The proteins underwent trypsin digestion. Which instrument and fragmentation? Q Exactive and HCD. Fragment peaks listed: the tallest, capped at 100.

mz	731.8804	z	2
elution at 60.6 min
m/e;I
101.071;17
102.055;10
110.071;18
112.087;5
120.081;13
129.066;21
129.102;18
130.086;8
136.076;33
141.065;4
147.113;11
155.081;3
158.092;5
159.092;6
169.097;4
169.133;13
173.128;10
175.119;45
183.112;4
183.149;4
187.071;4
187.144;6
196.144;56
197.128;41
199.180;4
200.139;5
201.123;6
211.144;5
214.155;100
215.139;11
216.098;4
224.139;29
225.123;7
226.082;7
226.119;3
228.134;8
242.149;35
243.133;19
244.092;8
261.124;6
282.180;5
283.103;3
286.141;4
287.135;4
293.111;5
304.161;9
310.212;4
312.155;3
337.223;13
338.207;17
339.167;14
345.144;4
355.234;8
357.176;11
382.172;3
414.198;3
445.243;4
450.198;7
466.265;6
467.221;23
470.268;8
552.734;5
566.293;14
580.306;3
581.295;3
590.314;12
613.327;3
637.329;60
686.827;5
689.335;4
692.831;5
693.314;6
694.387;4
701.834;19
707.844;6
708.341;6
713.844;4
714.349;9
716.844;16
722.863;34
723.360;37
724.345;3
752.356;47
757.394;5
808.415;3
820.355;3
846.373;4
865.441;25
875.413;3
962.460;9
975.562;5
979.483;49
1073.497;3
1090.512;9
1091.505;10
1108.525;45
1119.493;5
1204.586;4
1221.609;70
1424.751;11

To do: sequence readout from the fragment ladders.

The precursor ion at m/z 731.8804 carries charge 2+, so its neutral mass is 1461.746 Da.

y ions read from the C-terminal end; the starting point is water plus a proton (19.018):
y1 175.119: +156.101 = R
y2 304.161: +129.042 = E
y3 467.221: +163.060 = Y
y4 566.293: +99.072 = V
y5 637.329: +71.036 = A
y6 752.356: +115.027 = D
y7 865.441: +113.085 = L/I
y8 979.483: +114.042 = N
y9 1108.525: +129.042 = E
y10 1221.609: +113.084 = L/I
Remainder from the last y ion to MH+: 241.14 = possibly L/I + Q

In the b series, reading runs from the N-terminus and begins at a proton (1.007):
b2 242.149: +241.142 = possibly L/I + Q
b3 355.234: +113.085 = L/I

These steps get as far as [gap 241.142]LENLDAVYER, leaving the gaps open. L stands for leucine or isoleucine, which have the same mass.

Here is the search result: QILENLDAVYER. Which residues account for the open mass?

Gap 241.142 -> QI (241.143)
Its calculated mass is 1461.746 Da, and the precursor gives 1461.746.

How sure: 99%
Interpreted peaks: a2 = 214.155, y10 = 1221.609, y5 = 637.329, y8 = 979.483, y6 = 752.356, y1 = 175.119, y9 = 1108.525, parent-NH3++ = 723.360, b2 = 242.149, immonium Y = 136.076, b2-H2O = 224.139, y7 = 865.441, y3 = 467.221, int LE = 243.133, a1 = 101.071, b3-NH3 = 338.207, int LEN-H2O = 339.167, y4 = 566.293, b3-H2O = 337.223, int LEN = 357.176, int LE-CO = 215.139, y9-NH3 = 1091.505, immonium E = 102.055, y9-H2O = 1090.512, y8-NH3 = 962.460, y2 = 304.161, int NL = 228.134, b3 = 355.234, int EN = 244.092, y3-NH3 = 450.198, b2-NH3 = 225.123, int EN-H2O = 226.082, b4-H2O = 466.265, y1-NH3 = 158.092, immonium R-NH3 = 112.087, int YE = 293.111, int NL-CO = 200.139, y2-NH3 = 287.135, int DA = 187.071, int DAV = 286.141, y10-NH3 = 1204.586, int EN-CO = 216.098, int NLDA = 414.198, b5-NH3 = 581.295, b5-H2O = 580.306, b7-H2O = 808.415